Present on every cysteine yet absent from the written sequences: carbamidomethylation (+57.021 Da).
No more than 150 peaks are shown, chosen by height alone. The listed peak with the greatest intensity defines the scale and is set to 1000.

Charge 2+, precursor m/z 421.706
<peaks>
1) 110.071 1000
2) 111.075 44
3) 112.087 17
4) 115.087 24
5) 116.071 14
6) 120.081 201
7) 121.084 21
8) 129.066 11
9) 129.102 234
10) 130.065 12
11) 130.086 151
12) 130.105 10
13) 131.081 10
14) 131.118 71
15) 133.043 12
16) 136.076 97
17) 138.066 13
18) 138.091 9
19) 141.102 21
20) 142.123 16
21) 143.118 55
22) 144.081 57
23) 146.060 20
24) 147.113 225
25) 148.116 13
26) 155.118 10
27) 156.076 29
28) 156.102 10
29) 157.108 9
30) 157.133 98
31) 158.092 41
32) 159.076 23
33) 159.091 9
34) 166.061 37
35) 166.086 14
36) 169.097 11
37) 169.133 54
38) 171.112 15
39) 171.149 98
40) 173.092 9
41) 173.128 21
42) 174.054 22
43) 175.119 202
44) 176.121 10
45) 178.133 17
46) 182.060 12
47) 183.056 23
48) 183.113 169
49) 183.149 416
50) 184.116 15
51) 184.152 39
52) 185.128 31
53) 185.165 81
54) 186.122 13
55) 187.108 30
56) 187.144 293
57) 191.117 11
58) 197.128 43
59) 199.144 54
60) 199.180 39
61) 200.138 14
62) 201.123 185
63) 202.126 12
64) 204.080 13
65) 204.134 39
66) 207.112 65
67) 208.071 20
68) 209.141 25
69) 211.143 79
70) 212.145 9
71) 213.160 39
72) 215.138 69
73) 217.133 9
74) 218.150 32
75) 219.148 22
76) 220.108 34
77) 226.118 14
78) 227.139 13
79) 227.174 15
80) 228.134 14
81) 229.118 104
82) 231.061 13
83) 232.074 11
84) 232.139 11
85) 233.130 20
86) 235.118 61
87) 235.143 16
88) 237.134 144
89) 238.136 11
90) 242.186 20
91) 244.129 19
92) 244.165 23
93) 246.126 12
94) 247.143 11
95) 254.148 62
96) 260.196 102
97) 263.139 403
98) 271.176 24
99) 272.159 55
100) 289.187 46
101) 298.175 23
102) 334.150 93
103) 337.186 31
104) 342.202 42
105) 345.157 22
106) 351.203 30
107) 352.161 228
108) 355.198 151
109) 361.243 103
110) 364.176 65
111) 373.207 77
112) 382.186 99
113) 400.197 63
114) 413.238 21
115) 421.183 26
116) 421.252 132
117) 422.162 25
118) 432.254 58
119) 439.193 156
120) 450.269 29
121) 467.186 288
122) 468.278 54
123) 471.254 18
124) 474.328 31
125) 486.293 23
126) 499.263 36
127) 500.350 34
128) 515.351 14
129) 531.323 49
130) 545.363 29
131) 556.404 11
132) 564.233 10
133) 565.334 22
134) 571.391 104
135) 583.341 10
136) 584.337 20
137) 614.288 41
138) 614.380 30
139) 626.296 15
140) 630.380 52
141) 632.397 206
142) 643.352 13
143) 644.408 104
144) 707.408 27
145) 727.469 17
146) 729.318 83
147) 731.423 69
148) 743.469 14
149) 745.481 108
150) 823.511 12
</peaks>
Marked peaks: y1 = 166.09; y2 = 263.14; y3 = 400.20; y4 = 499.26; y5 = 614.29; y6 = 729.32; b2 = 229.12; y3-H2O = 382.19; a2 = 201.12; internal-DVH = 352.16; internal-DDVH = 467.19; imm H = 110.07; imm F = 120.08; imm H 13C = 111.08; imm F 13C = 121.08; a2 13C = 202.13
Possible identities:
1. LDDVHPF, 75%
Measured neutral mass: 841.397 Da

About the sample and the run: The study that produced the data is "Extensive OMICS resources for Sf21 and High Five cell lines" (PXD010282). Organisms in this study: Spodoptera frugiperda and Trichoplusia ni. Experimental condition: strain: Sf21; material: cells; extract: tryptic peptides, high pH reversed-phase prefractionated; method: MaxQuant Andromeda peak list, HCD FTMS. The sample was digested using trypsin. These are deconvoluted peaks, so an ion of higher charge, the precursor included, can appear at its 1+ m/z.